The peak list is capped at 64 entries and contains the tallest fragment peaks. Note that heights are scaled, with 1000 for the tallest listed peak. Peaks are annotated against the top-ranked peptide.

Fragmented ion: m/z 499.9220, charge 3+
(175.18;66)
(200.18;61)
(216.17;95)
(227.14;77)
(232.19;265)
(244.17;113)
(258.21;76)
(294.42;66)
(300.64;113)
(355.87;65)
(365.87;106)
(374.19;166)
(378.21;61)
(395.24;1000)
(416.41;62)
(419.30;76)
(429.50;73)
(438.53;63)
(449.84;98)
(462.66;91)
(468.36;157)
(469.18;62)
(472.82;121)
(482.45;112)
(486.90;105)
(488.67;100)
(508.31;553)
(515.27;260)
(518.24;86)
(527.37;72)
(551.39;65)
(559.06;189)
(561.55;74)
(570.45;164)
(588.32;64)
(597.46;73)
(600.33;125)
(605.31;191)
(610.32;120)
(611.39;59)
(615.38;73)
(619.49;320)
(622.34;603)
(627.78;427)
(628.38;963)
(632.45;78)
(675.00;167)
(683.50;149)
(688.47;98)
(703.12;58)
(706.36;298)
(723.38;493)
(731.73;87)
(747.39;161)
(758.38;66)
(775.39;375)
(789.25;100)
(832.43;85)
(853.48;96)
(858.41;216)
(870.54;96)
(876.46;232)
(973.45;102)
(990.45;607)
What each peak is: 175.18 is y1; 232.19 is y2; 395.24 is y3; 508.31 is y4; 622.34 is y5; 723.38 is y6; 870.54 is y7; 570.45 is y9^2; 627.78 is y10^2; 244.17 is b2; 515.27 is b4; 258.21 is b4^2; 775.39 is b6; 876.46 is b7; 990.45 is b8; 378.21 is y3-17; 605.31 is y5-17; 706.36 is y6-17; 853.48 is y7-17; 227.14 is b2-17; 610.32 is b5-18; 758.38 is b6-17; 858.41 is b7-18; 973.45 is b8-17; 486.90 is b8-18^2; 216.17 is a2; 600.33 is a5
Interpretation: DQDRIFTNLYGR
Chance of being right: 99%
Also possible: n/a
Elemental formula: C65H100N20O21
Explained intensity: 60%
Backbone bonds with an ion: 10 of 11
Species: Pogona vitticeps
Measured neutral mass: 1496.744 Da

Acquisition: Species: Pogona vitticeps. Protein cleavage by trypsin. Instrument | Orbitrap Fusion Lumos. Expect fragment mass errors of up to 0.5 m/z.